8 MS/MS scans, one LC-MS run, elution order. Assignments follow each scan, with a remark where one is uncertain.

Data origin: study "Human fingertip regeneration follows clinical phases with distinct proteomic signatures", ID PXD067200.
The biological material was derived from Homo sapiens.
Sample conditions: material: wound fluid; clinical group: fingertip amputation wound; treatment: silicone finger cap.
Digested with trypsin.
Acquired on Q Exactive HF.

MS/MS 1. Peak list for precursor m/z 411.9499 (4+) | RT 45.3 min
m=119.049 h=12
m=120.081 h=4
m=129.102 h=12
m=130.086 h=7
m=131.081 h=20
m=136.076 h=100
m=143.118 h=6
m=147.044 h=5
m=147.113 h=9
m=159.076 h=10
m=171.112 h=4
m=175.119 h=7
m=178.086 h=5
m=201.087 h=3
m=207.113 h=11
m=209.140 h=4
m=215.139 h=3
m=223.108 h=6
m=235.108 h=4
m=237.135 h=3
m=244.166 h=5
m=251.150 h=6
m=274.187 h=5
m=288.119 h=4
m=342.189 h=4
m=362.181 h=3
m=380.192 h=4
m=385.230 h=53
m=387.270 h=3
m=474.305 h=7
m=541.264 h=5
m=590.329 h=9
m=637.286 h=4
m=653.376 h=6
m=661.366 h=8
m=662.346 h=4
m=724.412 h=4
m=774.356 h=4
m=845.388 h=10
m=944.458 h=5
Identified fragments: 147.113 is y1+ +K, 637.286 is y5+, 774.356 is y6+ +H, 845.388 is y7+ +A, 944.458 is y8+ +V, 541.264 is y9++ +H, 129.102 is y1-H2O+, 130.086 is y1-NH3+, 223.108 is a2+, 288.119 is int. SAE, 362.181 is int. ELH-H2O, 380.192 is int. ELH, 136.076 is Y immonium
Potential peptides:
#1 YSAELHVAHW(diox)NSAK (confidence 35%)

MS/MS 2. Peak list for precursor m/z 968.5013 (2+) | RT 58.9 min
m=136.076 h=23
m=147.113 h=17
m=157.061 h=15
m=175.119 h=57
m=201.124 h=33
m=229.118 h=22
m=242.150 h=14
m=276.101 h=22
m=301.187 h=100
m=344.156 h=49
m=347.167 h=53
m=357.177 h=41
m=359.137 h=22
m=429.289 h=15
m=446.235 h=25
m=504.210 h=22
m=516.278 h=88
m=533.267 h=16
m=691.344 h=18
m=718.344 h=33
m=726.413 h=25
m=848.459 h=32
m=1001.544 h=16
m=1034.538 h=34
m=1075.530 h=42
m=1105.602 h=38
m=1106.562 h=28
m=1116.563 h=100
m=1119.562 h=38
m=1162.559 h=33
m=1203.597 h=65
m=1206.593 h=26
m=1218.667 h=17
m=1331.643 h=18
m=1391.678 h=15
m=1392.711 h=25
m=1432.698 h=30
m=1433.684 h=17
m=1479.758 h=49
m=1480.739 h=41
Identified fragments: no ion series assigned
Potential peptides: not identified

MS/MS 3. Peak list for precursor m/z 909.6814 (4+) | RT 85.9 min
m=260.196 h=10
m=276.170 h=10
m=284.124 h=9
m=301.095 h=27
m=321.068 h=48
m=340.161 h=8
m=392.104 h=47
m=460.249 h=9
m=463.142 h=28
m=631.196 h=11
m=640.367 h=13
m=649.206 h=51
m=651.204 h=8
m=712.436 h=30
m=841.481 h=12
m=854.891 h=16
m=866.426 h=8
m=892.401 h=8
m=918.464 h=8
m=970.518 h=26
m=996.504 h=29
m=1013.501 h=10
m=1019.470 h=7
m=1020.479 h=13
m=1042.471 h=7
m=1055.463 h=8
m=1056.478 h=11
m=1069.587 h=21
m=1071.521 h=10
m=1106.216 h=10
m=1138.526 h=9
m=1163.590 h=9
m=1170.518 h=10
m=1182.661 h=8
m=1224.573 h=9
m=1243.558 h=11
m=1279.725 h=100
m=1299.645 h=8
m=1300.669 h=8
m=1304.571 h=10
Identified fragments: 260.196 is y2+ +IK, 712.436 is y6+, 841.481 is y7+ +E, 970.518 is y8+ +E, 1069.587 is y9+ +V, 1182.661 is y10+ +L, 1279.725 is y11+ +P, 640.367 is y11++, 996.504 is y24+++, 321.068 is b2+ +C(cam)C(cam), 392.104 is b3+ +A, 463.142 is b4+ +A, 649.206 is b6+ +AD, 631.196 is b6-H2O+, 276.170 is int. FK, 284.124 is int. ADP, 340.161 is int. PQN
Potential peptides:
#1 C(cam)C(cam)AAADPH(cam)EC(cam)YAKVFDEFKPLVEEPQNLIK (confidence 10%)
#2 C(cam)C(cam)AAADPHEC(cam)YAK(cam)VFDEFKPLVEEPQNLIK (confidence 10%)
#3 C(cam)C(cam)AAADPHEC(cam)YAKVFDEFK(cam)PLVEEPQNLIK (confidence 10%)
Same sequence; the site is what is uncertain.

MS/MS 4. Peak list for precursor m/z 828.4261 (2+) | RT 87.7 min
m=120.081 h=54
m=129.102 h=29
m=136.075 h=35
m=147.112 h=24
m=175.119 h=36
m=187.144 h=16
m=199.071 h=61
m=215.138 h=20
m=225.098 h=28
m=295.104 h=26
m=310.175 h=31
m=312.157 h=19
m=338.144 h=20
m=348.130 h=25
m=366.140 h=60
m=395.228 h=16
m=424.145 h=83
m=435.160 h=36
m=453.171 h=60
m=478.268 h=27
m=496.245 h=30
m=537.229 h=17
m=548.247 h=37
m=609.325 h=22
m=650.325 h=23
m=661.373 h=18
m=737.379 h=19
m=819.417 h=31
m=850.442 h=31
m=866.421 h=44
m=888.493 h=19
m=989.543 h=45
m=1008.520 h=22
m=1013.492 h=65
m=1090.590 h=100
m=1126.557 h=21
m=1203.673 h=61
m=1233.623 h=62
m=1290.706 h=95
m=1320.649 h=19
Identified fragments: 175.119 is y1+ +R, 661.373 is y5+, 888.493 is y7+ +NI, 989.543 is y8+ +T, 1090.590 is y9+ +T, 1203.673 is y10+ +L, 1290.706 is y11+ +S, 366.140 is b3+ +(+26)-DSH, 453.171 is b4+ +S, 348.130 is b3-H2O+, 435.160 is b4-H2O+, 548.247 is b5-H2O+, 338.144 is a3+, 819.417 is prec-H2O++, 187.144 is int. LT-CO, 215.138 is int. LT, 225.098 is int. SH
Potential peptides:
#1 (+26)-DSHSLTTNIMEILR (confidence 85%)
Protein: Fibrinogen alpha chain (FGA, P02671) | Residues the ladder does not order: D1-H3, N8-I9, M10-L13

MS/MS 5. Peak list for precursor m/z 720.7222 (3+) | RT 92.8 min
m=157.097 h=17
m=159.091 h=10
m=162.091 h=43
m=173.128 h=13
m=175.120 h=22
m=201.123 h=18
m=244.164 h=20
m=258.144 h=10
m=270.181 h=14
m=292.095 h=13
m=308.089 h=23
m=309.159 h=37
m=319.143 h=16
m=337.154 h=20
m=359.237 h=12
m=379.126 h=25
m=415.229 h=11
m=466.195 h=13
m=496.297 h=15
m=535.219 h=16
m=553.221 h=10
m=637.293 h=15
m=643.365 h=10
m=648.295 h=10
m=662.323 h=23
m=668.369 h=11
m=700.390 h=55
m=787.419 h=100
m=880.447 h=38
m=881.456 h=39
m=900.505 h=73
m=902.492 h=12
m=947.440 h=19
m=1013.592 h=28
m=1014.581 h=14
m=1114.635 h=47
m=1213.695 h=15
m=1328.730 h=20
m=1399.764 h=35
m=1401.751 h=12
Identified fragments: 175.120 is y1+ +R, 359.237 is y3+ +AL, 496.297 is y4+ +H, 643.365 is y5+ +F, 700.390 is y6+ +G, 787.419 is y7+ +S, 900.505 is y8+ +L, 1013.592 is y9+ +L, 1114.635 is y10+ +T, 1213.695 is y11+ +V, 1328.730 is y12+ +D, 1399.764 is y13+ +A, 157.097 is b2+ +VG, 270.181 is b3+ +L, 648.295 is b7+, 947.440 is b10+ +IAD, 173.128 is int. LS-CO, 201.123 is int. LS, 258.144 is int. GLS, 292.095 is int. GM(diox)A, 308.089 is int. SGM(diox), 379.126 is int. SGM(diox)A
Potential peptides:
#1 VGLSGM(diox)AIADVTLLSGFHALR (confidence 85%)
Residues the ladder does not order: V1-G2, S4-A7, A19-L20

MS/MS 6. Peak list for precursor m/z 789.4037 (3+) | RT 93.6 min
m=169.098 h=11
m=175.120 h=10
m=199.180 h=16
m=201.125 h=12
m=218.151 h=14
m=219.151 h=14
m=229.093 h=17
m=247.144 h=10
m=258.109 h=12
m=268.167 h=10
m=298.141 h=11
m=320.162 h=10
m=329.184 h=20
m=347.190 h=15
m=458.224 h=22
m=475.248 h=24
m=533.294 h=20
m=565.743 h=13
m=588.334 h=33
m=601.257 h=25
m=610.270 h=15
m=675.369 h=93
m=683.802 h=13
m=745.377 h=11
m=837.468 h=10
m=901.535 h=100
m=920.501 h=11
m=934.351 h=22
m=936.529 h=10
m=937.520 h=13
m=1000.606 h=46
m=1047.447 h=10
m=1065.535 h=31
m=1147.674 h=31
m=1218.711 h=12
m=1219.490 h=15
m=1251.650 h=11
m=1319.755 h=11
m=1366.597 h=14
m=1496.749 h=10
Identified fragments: 218.151 is y2+ +AK, 347.190 is y3+ +E, 475.248 is y4+ +Q, 588.334 is y5+ +L, 675.369 is y6+ +S, 901.535 is y8+ +LI, 1000.606 is y9+ +V, 1147.674 is y10+ +F, 1218.711 is y11+ +A, 1319.755 is y12+ +T, 229.093 is b2+ +NN, 601.257 is b5+ +N(deam)EK, 934.351 is b8+ +DM(ox)A, 1047.447 is b9+ +L, 610.270 is b11++ +TA, 1366.597 is b12+ +F, 683.802 is b12++, 201.125 is y2-NH3+, 329.184 is y3-H2O+, 458.224 is y4-NH3+, 565.743 is b10-H2O++, 219.151 is int. FV-CO, 247.144 is int. FV, 258.109 is int. QE, 320.162 is int. TAF
Potential peptides:
#1 NNN(deam)EKDM(ox)ALTAFVLISLQEAK (confidence 80%)
#2 NN(deam)NEKDM(ox)ALTAFVLISLQEAK (confidence 5%)
Same sequence; the site is what is uncertain.
Protein: Complement C3 (C3, P01024)

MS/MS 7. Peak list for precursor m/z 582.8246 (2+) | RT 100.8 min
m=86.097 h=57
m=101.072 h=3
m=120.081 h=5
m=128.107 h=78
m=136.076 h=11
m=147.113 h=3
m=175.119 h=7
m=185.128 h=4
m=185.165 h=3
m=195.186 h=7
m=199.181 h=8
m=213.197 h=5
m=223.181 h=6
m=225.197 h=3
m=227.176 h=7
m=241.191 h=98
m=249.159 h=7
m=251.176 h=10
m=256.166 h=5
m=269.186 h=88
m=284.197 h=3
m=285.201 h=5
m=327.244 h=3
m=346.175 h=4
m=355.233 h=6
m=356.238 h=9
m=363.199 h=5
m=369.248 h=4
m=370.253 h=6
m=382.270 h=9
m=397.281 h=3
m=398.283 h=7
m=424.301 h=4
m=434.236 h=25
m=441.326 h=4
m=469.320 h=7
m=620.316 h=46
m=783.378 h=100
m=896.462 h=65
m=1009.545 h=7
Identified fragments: 175.119 is y1+ +R, 363.199 is y3+ +ST, 434.236 is y4+ +A, 620.316 is y5+ +W, 783.378 is y6+ +Y, 896.462 is y7+ +I, 1009.545 is y8+ +L, 269.186 is b2+ +(ac)-LL, 382.270 is b3+ +I, 346.175 is y3-NH3+, 251.176 is b2-H2O+, 128.107 is a1+, 241.191 is a2+, 199.181 is int. LI-CO, 227.176 is int. LI, 86.097 is L/I immonium, 136.076 is Y immonium
Potential peptides:
#1 (ac)-LLIYWASTR (confidence 85%)
Protein: Immunoglobulin kappa variable 4-1 (IGKV4-1, P06312) | Residues the ladder does not order: S7-T8

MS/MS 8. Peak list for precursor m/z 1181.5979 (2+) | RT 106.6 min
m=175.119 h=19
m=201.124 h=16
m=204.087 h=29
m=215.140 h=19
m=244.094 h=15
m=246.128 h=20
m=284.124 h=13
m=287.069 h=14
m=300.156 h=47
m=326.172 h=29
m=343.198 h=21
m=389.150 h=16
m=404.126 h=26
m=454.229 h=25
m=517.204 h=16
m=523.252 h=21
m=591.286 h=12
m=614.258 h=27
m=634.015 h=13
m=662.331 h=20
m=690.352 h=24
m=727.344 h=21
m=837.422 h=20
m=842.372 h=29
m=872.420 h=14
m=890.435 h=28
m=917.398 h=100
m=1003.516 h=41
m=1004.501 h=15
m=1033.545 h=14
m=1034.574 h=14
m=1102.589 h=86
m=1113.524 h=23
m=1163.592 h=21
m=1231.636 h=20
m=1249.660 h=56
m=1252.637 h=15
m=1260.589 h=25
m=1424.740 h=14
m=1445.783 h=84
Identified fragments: 917.398 is y8+, 1113.524 is y10+ +PV, 1260.589 is y11+ +F, 300.156 is b3+ +(ac)-SLG, 890.435 is b8+, 1003.516 is b9+ +I, 1102.589 is b10+ +V, 1249.660 is b11+ +F, 1445.783 is b13+ +PV, 872.420 is b8-H2O+, 1231.636 is b11-H2O+, 215.140 is a2+, 244.094 is int. EN, 326.172 is int. PID, 389.150 is int. C(cam)ID, 404.126 is int. DQC(cam), 454.229 is int. LPEN, 517.204 is int. IDQC(cam), 591.286 is int. PENHI, 614.258 is int. PIDQC(cam), 690.352 is int. PENHIV, 727.344 is int. PIDQC(cam)I
Potential peptides:
#1 (ac)-SLGLPENHIVFPVPIDQC(cam)IDG (confidence 40%)